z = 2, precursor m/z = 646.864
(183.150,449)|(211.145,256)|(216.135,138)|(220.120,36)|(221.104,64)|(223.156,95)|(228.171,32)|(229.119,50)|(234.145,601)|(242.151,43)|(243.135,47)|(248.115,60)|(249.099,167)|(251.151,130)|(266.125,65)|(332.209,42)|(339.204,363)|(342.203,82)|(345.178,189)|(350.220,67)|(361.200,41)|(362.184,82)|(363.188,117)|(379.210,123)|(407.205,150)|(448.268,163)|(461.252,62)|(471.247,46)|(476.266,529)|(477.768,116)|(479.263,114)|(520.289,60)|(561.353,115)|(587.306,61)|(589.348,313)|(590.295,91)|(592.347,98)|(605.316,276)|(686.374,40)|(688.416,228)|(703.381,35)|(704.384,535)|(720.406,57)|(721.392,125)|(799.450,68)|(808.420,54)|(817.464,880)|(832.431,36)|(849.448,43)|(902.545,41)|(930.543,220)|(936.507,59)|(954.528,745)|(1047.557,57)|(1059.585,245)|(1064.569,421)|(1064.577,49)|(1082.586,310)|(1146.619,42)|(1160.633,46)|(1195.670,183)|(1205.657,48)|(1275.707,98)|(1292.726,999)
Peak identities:
a2: 183.15
b2: 211.15
y2-H2O: 216.14
internal-HI-CO: 223.16
internal-VE: 229.12
y2: 234.15
internal-LQ: 242.15
internal-EL: 243.14
internal-HI: 251.15
internal-QH: 266.13
b3: 339.20
internal-IVE: 342.20
y3-H2O: 345.18
internal-HIV: 350.22
y3: 363.19
internal-LQH: 379.21
a4: 448.27
internal-VELE: 471.25
b4: 476.27
y8++: 477.77
internal-HIVE: 479.26
a5: 561.35
y5-H2O: 587.31
b5: 589.35
y5: 605.32
y6-H2O: 686.37
b6: 688.42
y6: 704.38
b7-H2O: 799.45
b7: 817.46
a8: 902.55
b8: 930.54
y8: 954.53
b9: 1059.59
y9-H2O: 1064.58
y9: 1082.59
b10: 1146.62
y10: 1195.67
precursor: 1292.73
Peptide call: PLQHIVELESK 99%
Mods: none; Calculated mass: 1291.7136 Da; Share of listed intensity explained: 82%; From protein: Acetyl-CoA carboxylase (ACC1, Q00955); Neutral mass: 1291.713 Da; Order taken from the database: none

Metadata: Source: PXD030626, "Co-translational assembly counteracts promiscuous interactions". The material is from Saccharomyces cerevisiae. Experimental condition: material: affinity pull-down eluate. The digest was prepared with trypsin. The mass spectrometer used for acquisition was Orbitrap Fusion Lumos. Multiply charged fragments may be listed at their singly charged m/z, since the data were charge-deconvoluted.